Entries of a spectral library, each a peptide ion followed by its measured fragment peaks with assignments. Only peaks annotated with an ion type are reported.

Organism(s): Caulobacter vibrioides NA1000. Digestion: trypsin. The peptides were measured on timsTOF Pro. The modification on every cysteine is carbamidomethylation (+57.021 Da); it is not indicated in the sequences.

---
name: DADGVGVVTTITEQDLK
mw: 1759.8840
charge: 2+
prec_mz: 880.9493
x: [302.0992, 359.1203, 430.1925, 458.1882, 485.2685, 515.2099, 586.2795, 614.2744, 632.3240, 695.3250, 713.3423, 733.3670, 846.4548, 897.4290, 947.4926, 1048.5468, 1147.6162, 1303.7030]
int: [8, 47, 34, 58, 6, 33, 24, 53, 12, 14, 51, 63, 9, 13, 18, 66, 100, 14]
label: ["b3", "b4", "a5", "b5", "y4-18", "b6", "a7", "b7", "y5", "b8-18", "b8", "y6", "y7", "b10-18", "y8", "y9", "y10", "y12"]
Conf.: firm